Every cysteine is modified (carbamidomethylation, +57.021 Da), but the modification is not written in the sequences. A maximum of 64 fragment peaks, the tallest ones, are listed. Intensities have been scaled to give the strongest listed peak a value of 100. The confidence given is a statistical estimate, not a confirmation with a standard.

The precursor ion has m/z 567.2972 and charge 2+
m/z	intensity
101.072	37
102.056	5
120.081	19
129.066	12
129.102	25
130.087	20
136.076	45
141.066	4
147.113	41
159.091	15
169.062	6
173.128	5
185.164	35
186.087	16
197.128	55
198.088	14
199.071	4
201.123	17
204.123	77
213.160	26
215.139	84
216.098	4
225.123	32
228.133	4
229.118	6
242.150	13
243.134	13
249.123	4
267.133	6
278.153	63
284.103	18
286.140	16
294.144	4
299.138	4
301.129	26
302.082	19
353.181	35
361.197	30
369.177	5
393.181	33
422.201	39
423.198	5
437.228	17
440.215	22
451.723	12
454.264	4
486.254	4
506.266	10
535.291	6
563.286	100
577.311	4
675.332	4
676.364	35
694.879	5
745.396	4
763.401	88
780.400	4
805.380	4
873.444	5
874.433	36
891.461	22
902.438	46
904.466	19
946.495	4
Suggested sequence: ELQSLGLDMK (confident, 99%)
Modifications: none
Theoretical neutral mass: 1132.5798 Da
Error: +0.0 ppm
Bond coverage: 8 of 9
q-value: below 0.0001
Observed mass: 1132.580 Da
Peak assignments:
101.072	37	imm Q
102.056	5	a1
120.081	19	n/a
129.066	12	n/a
129.102	25	y1-H2O
130.087	20	y1-NH3
136.076	45	n/a
141.066	4	n/a
147.113	41	y1
159.091	15	n/a
169.062	6	n/a
173.128	5	int(SL-CO)
185.164	35	n/a
186.087	16	n/a
197.128	55	n/a
198.088	14	int(QS-H2O)
199.071	4	n/a
201.123	17	int(SL)
204.123	77	n/a
213.160	26	n/a
215.139	84	a2
216.098	4	int(QS)
225.123	32	b2-H2O
228.133	4	n/a
229.118	6	int(LD)
242.150	13	int(LQ)
243.134	13	b2
249.123	4	n/a
267.133	6	n/a
278.153	63	y2
284.103	18	n/a
286.140	16	int(GLD)
294.144	4	n/a
299.138	4	n/a
301.129	26	n/a
302.082	19	n/a
353.181	35	b3-H2O
361.197	30	n/a
369.177	5	n/a
393.181	33	y3
422.201	39	n/a
423.198	5	n/a
437.228	17	y8-H2O(2+)
440.215	22	b4-H2O
451.723	12	n/a
454.264	4	n/a
486.254	4	n/a
506.266	10	y4
535.291	6	n/a
563.286	100	y5
577.311	4	n/a
675.332	4	n/a
676.364	35	y6
694.879	5	n/a
745.396	4	y7-H2O
763.401	88	y7
780.400	4	n/a
805.380	4	n/a
873.444	5	y8-H2O
874.433	36	y8-NH3
891.461	22	y8
902.438	46	n/a
904.466	19	n/a
946.495	4	n/a

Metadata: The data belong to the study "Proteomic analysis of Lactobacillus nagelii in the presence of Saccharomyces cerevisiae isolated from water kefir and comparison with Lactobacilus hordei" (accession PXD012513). Protease used: trypsin. MS/MS on Q Exactive HF, fragmentation by HCD.